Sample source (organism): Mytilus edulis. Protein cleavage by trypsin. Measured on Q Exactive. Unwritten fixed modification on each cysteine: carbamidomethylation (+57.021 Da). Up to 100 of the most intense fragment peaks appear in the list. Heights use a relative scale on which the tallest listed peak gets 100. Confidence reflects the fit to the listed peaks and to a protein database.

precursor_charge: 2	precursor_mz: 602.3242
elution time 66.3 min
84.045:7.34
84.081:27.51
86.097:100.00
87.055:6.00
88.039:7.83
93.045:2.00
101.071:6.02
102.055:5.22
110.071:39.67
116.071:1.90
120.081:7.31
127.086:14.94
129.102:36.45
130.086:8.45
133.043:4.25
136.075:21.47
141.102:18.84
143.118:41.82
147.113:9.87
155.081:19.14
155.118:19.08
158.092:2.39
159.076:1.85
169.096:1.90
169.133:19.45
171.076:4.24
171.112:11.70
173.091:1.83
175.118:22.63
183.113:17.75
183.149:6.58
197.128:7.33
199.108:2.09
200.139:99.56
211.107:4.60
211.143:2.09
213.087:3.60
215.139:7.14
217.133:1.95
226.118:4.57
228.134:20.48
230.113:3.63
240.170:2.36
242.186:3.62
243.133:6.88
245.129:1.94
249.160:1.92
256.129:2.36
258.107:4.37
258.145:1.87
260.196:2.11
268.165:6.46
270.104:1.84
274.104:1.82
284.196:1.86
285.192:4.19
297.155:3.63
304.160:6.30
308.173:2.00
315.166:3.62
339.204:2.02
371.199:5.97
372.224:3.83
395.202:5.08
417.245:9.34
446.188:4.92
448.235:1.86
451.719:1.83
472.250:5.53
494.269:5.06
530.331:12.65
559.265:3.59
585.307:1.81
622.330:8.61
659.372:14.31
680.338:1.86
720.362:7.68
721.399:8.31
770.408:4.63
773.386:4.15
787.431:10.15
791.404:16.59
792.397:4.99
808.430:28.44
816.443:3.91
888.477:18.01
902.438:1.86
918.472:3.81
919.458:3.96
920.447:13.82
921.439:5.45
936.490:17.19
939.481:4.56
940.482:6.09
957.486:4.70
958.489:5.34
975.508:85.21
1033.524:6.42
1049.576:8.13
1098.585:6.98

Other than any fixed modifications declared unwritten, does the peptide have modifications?
Modifications to report: none.

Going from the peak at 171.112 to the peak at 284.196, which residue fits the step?
The gap amounts to 113.084; the matching residue is leucine or isoleucine (L/I) at residue mass 113.084.

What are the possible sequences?
GILEATFTHSK (90%)

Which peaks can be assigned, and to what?
147.11: y1
371.20: y3
472.25: y4
720.36: y6
791.40: y7
920.45: y8
1033.52: y9
171.11: b2
284.20: b3
129.10: y1-18
130.09: y1-17
773.39: y7-18
902.44: y8-18
451.72: y8-18^2
143.12: a2
84.05: imm. E-18
84.08: imm. K-17
86.10: imm. L/I
102.06: imm. E
110.07: imm. H
120.08: imm. F
Another precursor seems to contribute: NISTQEILER, charge 2, m/z 601.82; its peaks: y1 175.12, b2 228.13, y2 304.16, b3 315.17, y3 417.25, y4 530.33, y5 659.37, y6 787.43, y7 888.48, y8 975.51